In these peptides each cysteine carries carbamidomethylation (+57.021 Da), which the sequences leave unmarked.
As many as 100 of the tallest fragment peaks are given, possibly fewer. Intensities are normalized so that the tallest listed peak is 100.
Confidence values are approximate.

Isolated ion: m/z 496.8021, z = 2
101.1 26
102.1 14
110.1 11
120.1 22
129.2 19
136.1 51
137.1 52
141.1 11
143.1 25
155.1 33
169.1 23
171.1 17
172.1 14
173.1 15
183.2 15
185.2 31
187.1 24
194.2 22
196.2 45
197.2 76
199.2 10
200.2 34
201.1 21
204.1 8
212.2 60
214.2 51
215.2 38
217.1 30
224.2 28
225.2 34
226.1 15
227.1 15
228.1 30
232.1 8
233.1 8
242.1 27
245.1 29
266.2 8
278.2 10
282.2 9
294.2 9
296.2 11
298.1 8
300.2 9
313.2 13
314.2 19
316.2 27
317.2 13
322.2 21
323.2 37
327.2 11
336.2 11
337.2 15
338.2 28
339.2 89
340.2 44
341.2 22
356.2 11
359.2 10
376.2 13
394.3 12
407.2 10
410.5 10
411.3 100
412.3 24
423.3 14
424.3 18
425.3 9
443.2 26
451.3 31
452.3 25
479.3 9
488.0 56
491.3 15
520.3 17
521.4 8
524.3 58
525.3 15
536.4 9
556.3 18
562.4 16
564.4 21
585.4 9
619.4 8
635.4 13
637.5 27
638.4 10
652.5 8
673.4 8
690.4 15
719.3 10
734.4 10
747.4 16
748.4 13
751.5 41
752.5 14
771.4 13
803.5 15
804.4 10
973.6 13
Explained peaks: y1 +K(+8) at 155.1, y2 +G at 212.2, y4 +AQ at 411.3, y5 +I at 524.3, y6 +L at 637.5, y7 +N at 751.5, y7^2 at 376.2, b2 +QL at 242.1, b3 +N at 356.2, y1-H2O at 137.1, y2-H2O at 194.2, y3-H2O at 322.2, y3-NH3 at 323.2, y6-H2O at 619.4, y7-NH3 at 734.4, b2-H2O at 224.2, b2-NH3 at 225.2, b3-H2O at 338.2, b3-NH3 at 339.2, b4-H2O at 451.3, a1 at 101.1, a2 at 214.2, precursor-H2O^2 at 488.0, y4+i at 412.3, y5+i at 525.3, y6+i at 638.4, y7+i at 752.5
Shortlist:
* QLNLIAQGK(+8) (0.99)
Modified residues: a heavy SILAC label on K9
Error: -0.9 ppm
Matched intensity: 42%
Protein match: DNA topoisomerase 3-beta-1 (TOP3B, O95985)
Location: 567-575
Species: Homo sapiens
Neutral mass: 991.590 Da
Order taken from the database: Q1-L2, A6-Q7

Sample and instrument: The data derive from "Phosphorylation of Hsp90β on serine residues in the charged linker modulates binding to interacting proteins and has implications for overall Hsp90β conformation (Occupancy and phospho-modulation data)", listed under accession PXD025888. organism=Homo sapiens. Measurements were performed with Orbitrap Fusion as the instrument. Fragment masses are of low resolution, good to about 0.5 m/z.